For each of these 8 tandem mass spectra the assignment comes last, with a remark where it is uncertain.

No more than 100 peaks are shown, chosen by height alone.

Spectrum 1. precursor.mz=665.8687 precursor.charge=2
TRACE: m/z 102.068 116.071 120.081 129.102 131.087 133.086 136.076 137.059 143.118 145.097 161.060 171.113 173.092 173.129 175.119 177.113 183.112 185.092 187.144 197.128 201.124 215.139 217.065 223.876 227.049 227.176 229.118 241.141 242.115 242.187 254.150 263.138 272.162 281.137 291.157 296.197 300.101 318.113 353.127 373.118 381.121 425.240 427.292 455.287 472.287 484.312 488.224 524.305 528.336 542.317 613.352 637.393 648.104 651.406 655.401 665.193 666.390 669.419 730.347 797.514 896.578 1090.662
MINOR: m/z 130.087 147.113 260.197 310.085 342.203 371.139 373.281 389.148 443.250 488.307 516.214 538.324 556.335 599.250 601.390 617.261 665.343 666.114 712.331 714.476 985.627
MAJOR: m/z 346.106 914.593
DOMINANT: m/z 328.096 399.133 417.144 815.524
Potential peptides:
#1 C[Pyro-carbamidomethyl]TTAVTLLDLIK, 0.75
#2 another sequence or form, 0.25
Explained peaks:
y1-H2O: 129.102
y1-NH3: 130.087
int(AV-CO): 143.118
int(TA-CO): 145.097
y1: 147.113
int(AV): 171.113
int(TA): 173.092
int(VT-CO): 173.129
int(VT-H2O): 183.112
int(TL-CO): 187.144
int(TL-H2O): 197.128
int(VT): 201.124
int(TL): 215.139
a2: 217.065
b2-H2O: 227.049
int(LL): 227.176
int(LD): 229.118
y2-H2O: 242.187
int(TAV-H2O): 254.150
y2: 260.197
int(TAV): 272.162
a3: 318.113
b3-H2O: 328.096
int(LLD): 342.203
b3: 346.106
y3: 373.281
a4: 389.148
b4-H2O: 399.133
b4: 417.144
int(VTLL): 427.292
int(TLLD): 443.250
int(LLDL): 455.287
y9-H2O++: 484.312
y4: 488.307
b5: 516.214
b6-H2O: 599.250
y5: 601.390
b6: 617.261
b7-H2O: 712.331
y6: 714.476
b7: 730.347
y7-H2O: 797.514
y7: 815.524
y8-H2O: 896.578
y8: 914.593
y9: 985.627

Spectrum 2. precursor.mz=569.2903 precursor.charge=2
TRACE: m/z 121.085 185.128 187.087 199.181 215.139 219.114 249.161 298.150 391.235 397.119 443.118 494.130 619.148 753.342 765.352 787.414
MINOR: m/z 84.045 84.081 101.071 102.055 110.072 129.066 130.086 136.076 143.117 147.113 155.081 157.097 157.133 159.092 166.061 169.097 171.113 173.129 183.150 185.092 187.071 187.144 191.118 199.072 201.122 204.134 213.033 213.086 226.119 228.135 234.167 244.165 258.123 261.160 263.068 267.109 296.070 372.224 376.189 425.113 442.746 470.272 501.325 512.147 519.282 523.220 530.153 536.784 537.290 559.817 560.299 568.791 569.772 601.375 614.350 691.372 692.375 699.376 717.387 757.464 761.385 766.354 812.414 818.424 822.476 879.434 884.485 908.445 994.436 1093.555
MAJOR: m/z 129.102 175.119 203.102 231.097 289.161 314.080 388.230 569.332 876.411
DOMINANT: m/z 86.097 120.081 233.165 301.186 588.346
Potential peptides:
#1 FIDM[Oxidation]IEAPGK via the M+1 peak, 0.99
Elemental formula: C51H81N11O16S
Monoisotopic mass: 1135.5583 Da
Bonds covered: 7 of 9
Explained peaks:
immonium E-H2O: 84.045
immonium K-NH3: 84.081
immonium L/I: 86.097
immonium E: 102.055
immonium F: 120.081
immonium F iso1: 121.085
y1-H2O: 129.102
y1-NH3: 130.086
y1: 147.113
y2: 204.134
int(APG): 226.119
a2: 233.165
a2 iso1: 234.167
b2: 261.160
y3: 301.186
y4: 372.224
b3: 376.189
b4: 523.220
parent-CH4SO++: 536.784
parent-CH4SO++ iso1: 537.290
y6: 614.350
y7: 761.385
b6: 765.352
b6 iso1: 766.354
y8-CH4SO: 812.414
y8: 876.411

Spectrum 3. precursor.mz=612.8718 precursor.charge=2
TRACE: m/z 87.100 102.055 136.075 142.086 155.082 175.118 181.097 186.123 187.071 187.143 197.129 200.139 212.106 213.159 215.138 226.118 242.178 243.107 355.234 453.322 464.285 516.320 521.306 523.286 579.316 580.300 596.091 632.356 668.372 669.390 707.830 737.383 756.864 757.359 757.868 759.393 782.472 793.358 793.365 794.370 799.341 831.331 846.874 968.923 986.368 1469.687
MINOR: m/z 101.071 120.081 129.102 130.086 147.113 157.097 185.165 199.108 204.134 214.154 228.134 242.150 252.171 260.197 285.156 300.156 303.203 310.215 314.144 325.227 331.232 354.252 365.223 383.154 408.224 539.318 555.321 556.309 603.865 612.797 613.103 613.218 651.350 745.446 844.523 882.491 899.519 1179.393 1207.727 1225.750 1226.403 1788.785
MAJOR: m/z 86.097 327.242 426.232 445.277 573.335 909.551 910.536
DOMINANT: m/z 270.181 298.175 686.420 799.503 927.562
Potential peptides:
#1 [Formyl]-IGVQIIQNALK, 0.90
Elemental formula: C55H97N15O16
Monoisotopic mass: 1223.7238 Da
Bonds covered: 10 of 10
Explained peaks:
immonium L/I: 86.097
immonium L/I iso1: 87.100
immonium Q: 101.071
y1-H2O: 129.102
y1-NH3: 130.086
b1: 142.086
y1: 147.113
int(GV): 157.097
b2-H2O: 181.097
b2: 199.108
int(VQ-CO): 200.139
int(QI-CO): 214.154
int(VQ): 228.134
int(QI): 242.150
int(QN): 243.107
y2: 260.197
a3: 270.181
int(GVQ): 285.156
b3: 298.175
int(QNA): 314.144
y3: 331.232
int(QII): 355.234
b4-H2O: 408.224
b4: 426.232
y4: 445.277
y8++: 464.285
b5-H2O: 521.306
b5: 539.318
y5-NH3: 556.309
y5: 573.335
parent-H2O++: 603.865
y6-NH3: 669.390
y6: 686.420
y7-NH3: 782.472
y7: 799.503
y8-NH3: 910.536
y8: 927.562

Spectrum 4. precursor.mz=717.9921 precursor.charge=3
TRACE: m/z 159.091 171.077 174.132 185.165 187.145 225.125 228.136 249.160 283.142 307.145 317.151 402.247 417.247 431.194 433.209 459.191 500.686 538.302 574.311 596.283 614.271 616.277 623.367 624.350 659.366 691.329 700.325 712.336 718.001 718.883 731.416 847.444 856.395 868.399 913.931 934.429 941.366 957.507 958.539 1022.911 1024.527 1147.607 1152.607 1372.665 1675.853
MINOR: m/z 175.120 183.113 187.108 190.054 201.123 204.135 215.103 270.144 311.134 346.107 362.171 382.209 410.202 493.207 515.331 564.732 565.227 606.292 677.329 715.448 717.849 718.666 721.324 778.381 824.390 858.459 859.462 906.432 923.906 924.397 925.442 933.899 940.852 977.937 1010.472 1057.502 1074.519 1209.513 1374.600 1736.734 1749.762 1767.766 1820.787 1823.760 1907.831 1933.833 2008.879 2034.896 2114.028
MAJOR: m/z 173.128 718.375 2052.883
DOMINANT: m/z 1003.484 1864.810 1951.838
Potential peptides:
#1 VTSPGEEFDKVFTAIC[Carbamidomethyl]EGK + a potassium ion in place of a proton (+37.956 Da) (site open), 0.90
Explained peaks:
a2: 173.128
a2 iso1: 174.132
b2-H2O: 183.113
y2-NH3: 187.108
b2: 201.123
y2: 204.135
b3-H2O: 270.144
y4: 493.207
b10++: 564.732
y5: 606.292
b11++: 614.271
y6: 677.329
b7: 700.325
y7: 778.381
y16-H2O++: 923.906
y8: 925.442
y9: 1024.527
y10: 1152.607
b11-H2O: 1209.513
b12: 1374.600
y15-H2O: 1749.762
y15: 1767.766
y16: 1864.810
y17-H2O: 1933.833
y17: 1951.838
y18-H2O: 2034.896
y18: 2052.883

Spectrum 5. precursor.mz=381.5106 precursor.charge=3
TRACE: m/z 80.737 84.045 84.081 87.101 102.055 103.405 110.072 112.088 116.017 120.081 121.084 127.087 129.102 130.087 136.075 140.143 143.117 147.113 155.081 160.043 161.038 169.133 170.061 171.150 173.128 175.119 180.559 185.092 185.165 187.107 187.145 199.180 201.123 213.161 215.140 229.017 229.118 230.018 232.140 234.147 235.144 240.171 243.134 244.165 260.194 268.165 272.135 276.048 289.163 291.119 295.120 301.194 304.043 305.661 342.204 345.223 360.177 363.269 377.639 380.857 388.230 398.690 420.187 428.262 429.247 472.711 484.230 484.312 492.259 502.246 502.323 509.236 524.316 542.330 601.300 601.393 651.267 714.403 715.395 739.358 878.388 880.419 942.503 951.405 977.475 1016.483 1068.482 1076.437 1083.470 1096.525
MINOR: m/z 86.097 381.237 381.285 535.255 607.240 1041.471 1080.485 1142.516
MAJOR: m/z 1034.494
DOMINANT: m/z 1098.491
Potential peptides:
#1 TPVSLDM[Oxidation]LGR with a calcium ion in place of two protons (+37.947 Da) (unlocalised), 0.40
#2 another sequence or form, 0.60
Explained peaks:
immonium L/I: 86.097
immonium L/I iso1: 87.101
immonium R-NH3: 112.088
y1: 175.119
y2: 232.140
y3: 345.223
parent-CH4SO+++: 360.177
y4-CH4SO: 428.262
y8++: 472.711
y4: 492.259
b6: 651.267
y8-CH4SO: 880.419
y9-CH4SO: 977.475
y9: 1041.471
parent: 1142.516

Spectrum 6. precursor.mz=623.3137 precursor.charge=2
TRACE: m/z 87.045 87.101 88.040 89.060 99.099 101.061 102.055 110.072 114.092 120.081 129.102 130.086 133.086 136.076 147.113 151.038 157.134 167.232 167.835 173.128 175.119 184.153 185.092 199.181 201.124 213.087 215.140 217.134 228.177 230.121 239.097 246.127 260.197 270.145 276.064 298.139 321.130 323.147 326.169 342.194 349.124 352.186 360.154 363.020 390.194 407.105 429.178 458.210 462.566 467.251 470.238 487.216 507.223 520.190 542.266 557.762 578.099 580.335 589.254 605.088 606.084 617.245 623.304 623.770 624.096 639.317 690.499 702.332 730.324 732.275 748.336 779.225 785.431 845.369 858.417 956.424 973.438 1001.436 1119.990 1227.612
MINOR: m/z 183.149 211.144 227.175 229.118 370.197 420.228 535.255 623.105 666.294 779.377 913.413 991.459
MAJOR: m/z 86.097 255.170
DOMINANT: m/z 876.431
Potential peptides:
#1 [Formyl]-LIDPLMDC[Carbamidomethyl]LK, 0.80
#2 another sequence or form, 0.20
Explained peaks:
immonium L/I: 86.097
immonium L/I iso1: 87.101
immonium D: 88.040
a1: 114.092
y1-H2O: 129.102
y1-NH3: 130.086
y1: 147.113
int(PL-CO): 183.149
int(PL-CO) iso1: 184.153
int(DP-CO): 185.092
int(ID-CO): 201.124
int(PL): 211.144
int(DP): 213.087
a2: 227.175
a2 iso1: 228.177
int(ID): 229.118
int(ID) iso1: 230.121
b2: 255.170
y2: 260.197
int(DC[Carbamidomethyl]): 276.064
int(IDP): 326.169
b3-H2O: 352.186
b3: 370.197
y6++: 390.194
int(MDC[Carbamidomethyl]): 407.105
y3: 420.228
b4: 467.251
int(LMDC[Carbamidomethyl]): 520.190
y4: 535.255
b5: 580.335
int(PLMDC[Carbamidomethyl]): 617.245
y5: 666.294
int(PLMDC[Carbamidomethyl]L): 730.324
y6: 779.377
y7-H2O: 858.417
y7: 876.431
y8: 991.459

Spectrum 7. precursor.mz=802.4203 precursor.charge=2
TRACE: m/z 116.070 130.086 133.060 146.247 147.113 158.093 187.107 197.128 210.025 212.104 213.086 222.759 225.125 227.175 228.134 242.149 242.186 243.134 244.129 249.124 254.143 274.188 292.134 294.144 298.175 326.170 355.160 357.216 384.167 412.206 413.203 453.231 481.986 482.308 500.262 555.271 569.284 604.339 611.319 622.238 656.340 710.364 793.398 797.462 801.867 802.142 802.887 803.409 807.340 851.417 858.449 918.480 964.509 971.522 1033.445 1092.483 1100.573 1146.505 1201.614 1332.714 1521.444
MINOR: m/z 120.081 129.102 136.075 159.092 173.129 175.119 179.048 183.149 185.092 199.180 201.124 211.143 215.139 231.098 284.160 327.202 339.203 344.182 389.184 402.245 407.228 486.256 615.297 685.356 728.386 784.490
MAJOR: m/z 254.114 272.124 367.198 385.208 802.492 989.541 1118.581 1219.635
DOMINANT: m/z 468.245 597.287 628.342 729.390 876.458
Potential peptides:
#1 [Formyl]-GVSLTELFTPEQVR, 0.90
Elemental formula: C71H114N18O24
Monoisotopic mass: 1602.8253 Da
Bonds covered: 11 of 13
Explained peaks:
immonium F: 120.081
y1-NH3: 158.093
int(SL-CO): 173.129
y1: 175.119
b2: 185.092
int(VS): 187.107
int(LT-H2O): 197.128
int(SL): 201.124
int(TE-H2O): 213.086
int(LT): 215.139
int(EL-H2O): 225.125
int(QV): 228.134
int(TE): 231.098
int(EL): 243.134
a3: 244.129
int(FT): 249.124
b3-H2O: 254.114
b3: 272.124
y2: 274.188
int(LTE-H2O): 326.170
int(LTE): 344.182
int(PEQ): 355.160
a4: 357.216
b4-H2O: 367.198
b4: 385.208
y3: 402.245
b5-H2O: 468.245
b5: 486.256
b6-H2O: 597.287
y5-NH3: 611.319
b6: 615.297
y5: 628.342
b7: 728.386
y6: 729.390
y7-H2O: 858.449
y7: 876.458
y8-H2O: 971.522
y8: 989.541
y9-H2O: 1100.573
y9: 1118.581
y10-H2O: 1201.614
y10: 1219.635
y11: 1332.714

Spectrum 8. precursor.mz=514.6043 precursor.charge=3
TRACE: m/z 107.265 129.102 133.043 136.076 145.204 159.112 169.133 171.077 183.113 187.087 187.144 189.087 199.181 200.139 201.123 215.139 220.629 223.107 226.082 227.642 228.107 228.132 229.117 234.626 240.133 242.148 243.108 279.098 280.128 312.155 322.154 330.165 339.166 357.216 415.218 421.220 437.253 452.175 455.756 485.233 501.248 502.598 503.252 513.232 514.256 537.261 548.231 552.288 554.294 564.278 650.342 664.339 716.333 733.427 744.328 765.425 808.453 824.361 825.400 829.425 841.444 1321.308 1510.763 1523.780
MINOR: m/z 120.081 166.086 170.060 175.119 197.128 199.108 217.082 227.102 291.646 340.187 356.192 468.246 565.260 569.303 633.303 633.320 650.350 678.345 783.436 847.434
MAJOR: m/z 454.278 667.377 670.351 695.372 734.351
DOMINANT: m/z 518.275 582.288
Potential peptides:
#1 PEIQNILTDPVM[Oxidation]R, 0.99
Elemental formula: C66H112N18O22S
Monoisotopic mass: 1540.7919 Da
Bonds covered: 11 of 12
Explained peaks:
int(PV-CO): 169.133
y1: 175.119
int(LT-CO): 187.144
int(TD-CO): 189.087
int(PV): 197.128
a2: 199.108
int(NI-CO): 200.139
int(LT): 215.139
int(TD): 217.082
b2: 227.102
b2 iso1: 228.107
int(NI): 228.132
int(IQ): 242.148
int(QN): 243.108
int(DPV): 312.155
y2: 322.154
int(LTD): 330.165
b3: 340.187
int(IQN): 356.192
y7-H2O++: 415.218
y3: 421.220
y4-CH4SO: 454.278
b4: 468.246
int(EIQN): 485.233
y4-NH3: 501.248
y4: 518.275
a5: 554.294
b5-H2O: 564.278
b5-NH3: 565.260
y5-CH4SO: 569.303
b5: 582.288
y5: 633.303
a6: 667.377
y6-CH4SO: 670.351
b6-NH3: 678.345
b6: 695.372
y6-H2O: 716.333
y6: 734.351
y7-CH4SO: 783.436
b7: 808.453
y7-H2O: 829.425
y7: 847.434

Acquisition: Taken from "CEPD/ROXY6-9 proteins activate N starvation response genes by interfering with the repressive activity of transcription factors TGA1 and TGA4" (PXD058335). The sample derives from Arabidopsis thaliana. Proximity labeling (TurboID) was used to identify proteins near the glutaredoxin-like protein ROXY9/CEPD in Arabidopsis roots, to understand how CEPDs activate nitrogen starvation response genes through TGA1/TGA4 transcription factors. Roots from UBQ10:HA2-TurboID-ROXY9 lines (cepd quadruple mutant background) and a UBQ10:HA2-TurboID control line, grown under full-nutrition or full-to-low nitrogen transfer regimes, were biotin-labeled in 4 independent experiments. Cleavage enzyme: trypsin. MS/MS acquired on Q Exactive HF. These are deconvoluted peaks, so an ion of higher charge, the precursor included, can appear at its 1+ m/z.